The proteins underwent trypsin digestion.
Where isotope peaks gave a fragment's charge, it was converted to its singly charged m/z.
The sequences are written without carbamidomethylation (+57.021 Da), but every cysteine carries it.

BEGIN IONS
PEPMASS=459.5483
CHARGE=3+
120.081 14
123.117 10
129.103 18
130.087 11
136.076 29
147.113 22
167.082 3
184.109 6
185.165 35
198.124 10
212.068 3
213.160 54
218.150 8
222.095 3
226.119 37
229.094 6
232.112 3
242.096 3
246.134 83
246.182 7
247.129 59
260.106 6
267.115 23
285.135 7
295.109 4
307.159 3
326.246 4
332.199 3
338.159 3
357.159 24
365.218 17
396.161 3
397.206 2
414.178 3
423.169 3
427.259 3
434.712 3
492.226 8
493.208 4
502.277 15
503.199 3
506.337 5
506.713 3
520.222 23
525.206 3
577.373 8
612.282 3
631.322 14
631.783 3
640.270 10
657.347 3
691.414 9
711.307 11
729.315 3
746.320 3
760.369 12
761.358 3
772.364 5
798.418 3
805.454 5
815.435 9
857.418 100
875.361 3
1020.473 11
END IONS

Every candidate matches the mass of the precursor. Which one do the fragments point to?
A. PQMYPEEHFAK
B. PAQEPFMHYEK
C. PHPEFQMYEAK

Best fit: A
Per candidate, the matched b and y ions number 14 for A, 1 for B and 2 for C.

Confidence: confident, 99%
Assignments:
| m/z | ion |
|---|---|
| 120.081 | imm. F |
| 129.103 | y1-H2O |
| 130.087 | y1-NH3 |
| 136.076 | imm. Y |
| 147.113 | y1 |
| 198.124 | a2 |
| 218.150 | y2 |
| 226.119 | b2 |
| 232.112 | internal QM-CO |
| 260.106 | internal QM |
| 267.115 | internal MY-CO |
| 285.135 | internal HF |
| 295.109 | internal MY |
| 307.159 | y5-H2O++ |
| 357.159 | b3 |
| 365.218 | y3 |
| 414.178 | internal EHF |
| 423.169 | internal QMY |
| 492.226 | a4 |
| 493.208 | internal PEEH |
| 502.277 | y4 |
| 503.199 | b4-NH3 |
| 506.713 | b8++ |
| 520.222 | b4 |
| 631.322 | y5 |
| 631.783 | y10-NH3++ |
| 640.270 | internal PEEHF |
| 711.307 | internal PEEHFA |
| 746.320 | b6 |
| 760.369 | y6 |
| 857.418 | y7 |
| 875.361 | b7 |
| 1020.473 | y8 |